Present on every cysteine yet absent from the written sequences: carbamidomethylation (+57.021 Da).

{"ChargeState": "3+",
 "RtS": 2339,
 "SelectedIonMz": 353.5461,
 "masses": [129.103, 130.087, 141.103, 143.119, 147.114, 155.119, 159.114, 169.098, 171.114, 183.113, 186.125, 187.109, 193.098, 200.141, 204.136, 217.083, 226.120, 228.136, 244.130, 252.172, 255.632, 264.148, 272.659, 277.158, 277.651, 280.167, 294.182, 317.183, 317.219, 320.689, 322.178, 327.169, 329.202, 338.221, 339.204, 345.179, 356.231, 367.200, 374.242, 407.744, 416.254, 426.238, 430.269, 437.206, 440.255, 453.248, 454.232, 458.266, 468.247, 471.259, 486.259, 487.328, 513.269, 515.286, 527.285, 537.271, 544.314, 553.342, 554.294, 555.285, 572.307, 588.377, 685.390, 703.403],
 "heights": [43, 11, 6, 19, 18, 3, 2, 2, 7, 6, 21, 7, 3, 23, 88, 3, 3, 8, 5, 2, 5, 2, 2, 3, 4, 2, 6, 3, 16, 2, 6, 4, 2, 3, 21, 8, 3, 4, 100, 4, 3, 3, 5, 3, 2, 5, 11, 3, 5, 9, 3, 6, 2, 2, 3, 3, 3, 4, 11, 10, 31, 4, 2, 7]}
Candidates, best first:
  NLKDTLGLGK	50%
  NLKDTLGIGK	50%
The I/L forms fit the peaks equally well.
Neutral mass: 1057.616 Da
Fragment assignments for the first candidate: 147.11 (y1); 204.14 (y2); 317.22 (y3); 159.11 (y3 2+); 374.24 (y4); 487.33 (y5); 588.38 (y6); 703.40 (y7); 416.25 (y8 2+); 228.14 (b2); 356.23 (b3); 471.26 (b4); 572.31 (b5); 685.39 (b6); 129.10 (y1-H2O); 130.09 (y1-NH3); 186.13 (y2-H2O); 187.11 (y2-NH3); 407.74 (y8-NH3 2+); 338.22 (b3-H2O); 339.20 (b3-NH3); 453.25 (b4-H2O); 454.23 (b4-NH3); 554.29 (b5-H2O); 555.29 (b5-NH3); 277.65 (b5-H2O 2+); 200.14 (a2); 544.31 (a5); 143.12 (internal LG-CO); 171.11 (internal LG); 217.08 (internal DT); 244.13 (internal KD); 327.17 (internal KDT-H2O); 345.18 (internal KDT); 458.27 (internal LKDT)

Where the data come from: The biological source of the sample is Homo sapiens. Enzyme: trypsin. How were the ions fragmented? By HCD.